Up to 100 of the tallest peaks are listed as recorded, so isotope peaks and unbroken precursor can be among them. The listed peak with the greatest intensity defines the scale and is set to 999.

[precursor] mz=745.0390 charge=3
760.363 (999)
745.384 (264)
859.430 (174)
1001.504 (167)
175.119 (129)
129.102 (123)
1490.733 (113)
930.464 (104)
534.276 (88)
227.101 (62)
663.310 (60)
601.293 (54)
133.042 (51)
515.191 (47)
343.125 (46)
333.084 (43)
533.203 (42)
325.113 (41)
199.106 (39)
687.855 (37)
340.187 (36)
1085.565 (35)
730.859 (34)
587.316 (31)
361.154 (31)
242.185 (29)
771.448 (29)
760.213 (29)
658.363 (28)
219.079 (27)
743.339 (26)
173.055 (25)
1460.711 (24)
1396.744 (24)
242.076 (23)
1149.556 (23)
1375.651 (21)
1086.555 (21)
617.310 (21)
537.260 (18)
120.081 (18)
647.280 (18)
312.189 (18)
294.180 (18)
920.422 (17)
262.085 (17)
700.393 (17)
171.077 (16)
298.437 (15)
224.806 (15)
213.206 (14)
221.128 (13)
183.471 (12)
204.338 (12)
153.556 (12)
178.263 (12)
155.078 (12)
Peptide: GDC(cam)TVLKPTLM(ox)AAVPEIMDR
Posterior probability: 99%
Molecular formula: C94H161N25O31S3; Calculated monoisotopic mass: 2232.0952 Da; Precursor error: -0.0 ppm; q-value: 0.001; Neutral mass: 2232.095 Da
Ions assigned:
* 133.042 = imm. C(cam)
* 173.055 = b_2+
* 175.119 = y_1+
* 199.106 = int. PT
* 219.079 = int. M(ox)A
* 227.101 = int. PE
* 242.185 = int. LK
* 262.085 = int. C(cam)T
* 294.180 = int. PTL-H2O
* 312.189 = int. PTL
* 333.084 = b_3+
* 340.187 = int. PEI
* 361.154 = int. C(cam)TV
* 515.191 = b_5-H2O+
* 533.203 = b_5+
* 534.276 = y_4+
* 663.310 = y_5+
* 743.339 = y_6-NH3+
* 760.363 = y_6+
* 859.430 = y_7+
* 930.464 = y_8+
* 1001.504 = y_9+
* 1085.565 = b_10+

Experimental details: Digestion: trypsin. The peptides were measured on Orbitrap Fusion Lumos.